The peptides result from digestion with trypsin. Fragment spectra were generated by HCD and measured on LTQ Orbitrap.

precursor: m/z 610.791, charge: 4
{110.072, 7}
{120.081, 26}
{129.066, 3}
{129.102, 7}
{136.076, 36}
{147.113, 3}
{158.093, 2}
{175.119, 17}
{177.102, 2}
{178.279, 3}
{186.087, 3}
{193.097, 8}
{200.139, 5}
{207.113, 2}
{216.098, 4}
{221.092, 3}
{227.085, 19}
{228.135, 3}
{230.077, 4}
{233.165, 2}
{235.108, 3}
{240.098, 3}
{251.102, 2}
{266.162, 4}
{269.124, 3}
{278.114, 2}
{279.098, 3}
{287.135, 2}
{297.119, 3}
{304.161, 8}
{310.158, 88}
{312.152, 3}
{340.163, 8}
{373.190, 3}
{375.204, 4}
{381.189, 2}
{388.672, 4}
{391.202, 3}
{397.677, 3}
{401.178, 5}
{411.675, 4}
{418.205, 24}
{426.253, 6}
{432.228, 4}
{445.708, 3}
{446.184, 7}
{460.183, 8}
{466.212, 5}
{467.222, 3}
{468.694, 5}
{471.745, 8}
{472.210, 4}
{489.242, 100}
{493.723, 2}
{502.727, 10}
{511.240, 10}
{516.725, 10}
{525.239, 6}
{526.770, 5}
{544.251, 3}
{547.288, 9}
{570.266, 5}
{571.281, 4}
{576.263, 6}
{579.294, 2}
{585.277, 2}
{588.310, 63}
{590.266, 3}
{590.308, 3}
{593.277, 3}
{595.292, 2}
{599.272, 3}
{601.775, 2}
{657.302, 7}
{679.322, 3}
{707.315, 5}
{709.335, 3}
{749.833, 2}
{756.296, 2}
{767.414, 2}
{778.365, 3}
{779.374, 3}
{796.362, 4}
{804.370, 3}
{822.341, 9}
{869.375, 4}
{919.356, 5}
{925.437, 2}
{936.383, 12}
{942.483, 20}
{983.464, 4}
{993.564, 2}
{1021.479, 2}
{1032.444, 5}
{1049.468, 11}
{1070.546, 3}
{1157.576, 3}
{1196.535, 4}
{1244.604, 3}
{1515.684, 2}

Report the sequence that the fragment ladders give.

Precursor m/z 610.791 at 4+ works out to 2439.135 Da neutral mass.

Series: y; read from: C-terminus; start: water plus a proton (19.018):
y1 175.119: +156.101 = R
y2 304.161: +129.042 = E
y3 418.205: +114.044 = N
y4 489.242: +71.037 = A
y5 588.310: +99.068 = V
y6 942.483: +354.173 = K(+226.08)
y7 1070.546: +128.063 = Q
y8 1157.576: +87.030 = S
y9 1244.604: +87.028 = S
From the last y ion to the intact peptide (MH+): 1195.54 = a gap (residues unknown)

b fragments, read from the N-terminus, starting with one proton (1.007):
b2 266.162: +265.155 = perhaps H + K (order unknown)
b3 381.189: +115.027 = D
b4 544.251: +163.062 = Y
b5 707.315: +163.064 = Y
b6 822.341: +115.026 = D
b7 936.383: +114.042 = N
b8 1049.468: +113.085 = L/I
b9 1196.535: +147.067 = F

So far the sequence reads [gap 265.155]DYYDNLFSSQK(bio)VANER, with masses in place of the unread parts. Mass does not tell L from I, so L stands for either.

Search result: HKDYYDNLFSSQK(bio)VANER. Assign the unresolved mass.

Gap 265.155 -> HK (265.154)
The peptide's calculated mass is 2439.128 Da.

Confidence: highly likely, 90%
Fragment annotation: 489.242 = y4+, 588.310 = y5+, 136.076 = imm. Y, 120.081 = imm. F, 418.205 = y3+, 942.483 = y6+, 175.119 = y1+, 936.383 = b7+, 1049.468 = b8+, 516.725 = b8-NH3++, 822.341 = b6+, 471.745 = y6++, 304.161 = y2+, 460.183 = b7-NH3++, 657.302 = int SSQK(bio), 110.072 = imm. H, 525.239 = b8++, 919.356 = b7-NH3+, 200.139 = int NL-CO, 1032.444 = b8-NH3+, 401.178 = y3-NH3+, 570.266 = int SQK(bio), 707.315 = b5+, 526.770 = y7-H2O++, 468.694 = b7++, 411.675 = b6++, 1196.535 = b9+, 571.281 = y5-NH3+, 230.077 = int DN, 266.162 = b2+, 216.098 = int SQ, 472.210 = y4-NH3+, 375.204 = int NLF, 186.087 = int AN, 1157.576 = y8+, 235.108 = int FS, 1070.546 = y7+, 1244.604 = y9+, 679.322 = a5+, 228.135 = int NL, 544.251 = b4+, 279.098 = int DY, 749.833 = b12++, 1021.479 = y15-H2O++, 207.113 = int FS-CO, 158.093 = y1-NH3+, 381.189 = b3+, 579.294 = y8++, 251.102 = int DY-CO, 287.135 = y2-NH3+